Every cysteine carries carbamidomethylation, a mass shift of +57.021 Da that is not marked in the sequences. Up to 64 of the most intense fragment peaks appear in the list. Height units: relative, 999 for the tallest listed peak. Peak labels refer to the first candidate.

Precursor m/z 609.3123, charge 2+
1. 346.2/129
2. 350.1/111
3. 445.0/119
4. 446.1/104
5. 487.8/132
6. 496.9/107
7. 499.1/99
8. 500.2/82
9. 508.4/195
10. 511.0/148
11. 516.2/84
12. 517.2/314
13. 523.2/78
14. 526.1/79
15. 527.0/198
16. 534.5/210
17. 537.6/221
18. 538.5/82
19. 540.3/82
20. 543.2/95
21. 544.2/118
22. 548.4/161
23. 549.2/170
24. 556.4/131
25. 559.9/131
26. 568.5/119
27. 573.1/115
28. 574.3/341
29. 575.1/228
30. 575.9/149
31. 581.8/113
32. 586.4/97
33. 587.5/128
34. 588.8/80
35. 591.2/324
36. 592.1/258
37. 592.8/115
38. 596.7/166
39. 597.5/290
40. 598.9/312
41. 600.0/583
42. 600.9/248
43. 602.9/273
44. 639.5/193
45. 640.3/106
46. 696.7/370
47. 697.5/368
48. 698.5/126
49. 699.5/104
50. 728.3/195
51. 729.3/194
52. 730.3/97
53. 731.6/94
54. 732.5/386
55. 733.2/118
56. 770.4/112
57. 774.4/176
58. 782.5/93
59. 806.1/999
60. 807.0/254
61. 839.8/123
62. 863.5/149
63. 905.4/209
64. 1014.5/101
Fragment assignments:
- y4, 346.2
- y6 +AV, 516.2
- y8 +EE, 774.4
- y9 +M, 905.4
- y10^2+ +Q, 517.2
- b5, 573.1
- b10, 1014.5
- parent-H2O^2+, 600.0
Sequences that fit:
  IAQMEEAVAAGK [near certain, 99%]
Theoretical neutral mass: 1216.6122 Da
Share of listed intensity explained: 14%
Backbone bonds with an ion: 7 of 11
Observed mass: 1216.610 Da
Order not fixed by the main ion series: I1-A2, A7-V8, G11-K12

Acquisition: The enzyme used for digestion was trypsin. Fragmentation used: CID. Fragment m/z values are accurate only to about 0.5.